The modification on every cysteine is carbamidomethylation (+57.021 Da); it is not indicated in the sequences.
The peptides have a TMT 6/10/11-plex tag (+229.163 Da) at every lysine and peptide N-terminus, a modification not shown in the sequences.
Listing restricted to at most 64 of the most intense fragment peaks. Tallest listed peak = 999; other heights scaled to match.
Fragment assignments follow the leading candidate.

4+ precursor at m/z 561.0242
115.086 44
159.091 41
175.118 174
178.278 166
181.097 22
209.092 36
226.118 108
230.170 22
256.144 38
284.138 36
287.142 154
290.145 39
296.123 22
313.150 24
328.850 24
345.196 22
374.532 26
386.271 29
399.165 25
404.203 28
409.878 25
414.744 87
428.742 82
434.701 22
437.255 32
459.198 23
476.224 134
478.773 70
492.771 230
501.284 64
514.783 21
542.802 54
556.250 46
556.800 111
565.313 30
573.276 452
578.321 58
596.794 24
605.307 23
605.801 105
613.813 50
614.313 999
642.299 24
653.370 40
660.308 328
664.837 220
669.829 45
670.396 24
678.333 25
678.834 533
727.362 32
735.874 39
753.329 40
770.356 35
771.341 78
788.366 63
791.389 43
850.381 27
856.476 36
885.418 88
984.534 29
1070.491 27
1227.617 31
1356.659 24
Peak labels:
175.12 → y1 +R
290.15 → y2 +D
476.22 → y3 +W
573.28 → y4 +P
287.14 → y4^2+
660.31 → y5 +S
788.37 → y6 +Q
885.42 → y7 +P
386.27 → b1 +R
670.40 → b3 +HF
856.48 → b4 +W
428.74 → b4^2+
984.53 → b5 +Q
492.77 → b5^2+
328.85 → b5^3+
556.80 → b6^2+ +Q
1227.62 → b7 +D
614.31 → b7^2+
409.88 → b7^3+
1356.66 → b8 +E
678.83 → b8^2+
727.36 → b9^2+ +P
791.39 → b10^2+ +Q
459.20 → y3-17
556.25 → y4-17
642.30 → y5-18
770.36 → y6-18
771.34 → y6-17
434.70 → y7-17^2+
653.37 → b3-17
605.31 → b7-18^2+
605.80 → b7-17^2+
669.83 → b8-18^2+
226.12 → int PQ
256.14 → int PW-28
284.14 → int PW
313.15 → int PQS
399.17 → int PWD
159.09 → immonium W
230.17 → intact tag
What it could be:
  RHFWQQDEPQSPWDR | 99%
Mods: only the fixed ones; Formula: C98[13C]4H142N29[15N]O28; Calculated mass: 2240.0714 Da; Intensity explained: 78%; Observed mass: 2240.068 Da; Peptide ends: one end was not made by the enzyme

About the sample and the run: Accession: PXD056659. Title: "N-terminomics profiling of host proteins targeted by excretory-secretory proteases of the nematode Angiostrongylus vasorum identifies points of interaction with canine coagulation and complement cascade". Species in the dataset: Canis lupus familiaris and Angiostrongylus vasorum. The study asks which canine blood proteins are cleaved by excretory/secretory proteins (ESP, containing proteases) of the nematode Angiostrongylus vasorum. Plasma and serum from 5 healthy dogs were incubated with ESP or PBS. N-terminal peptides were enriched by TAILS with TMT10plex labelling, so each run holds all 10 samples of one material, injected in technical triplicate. Sample details: material: plasma (citrate); health: healthy; tmt channels: Angiostrongylus vasorum ESP-treated and PBS control, 5 dogs each; extract: post-polymer N-terminal peptides (TAILS). enzyme=trypsin. Fragmentation was carried out by HCD, with Orbitrap Fusion Lumos as the instrument.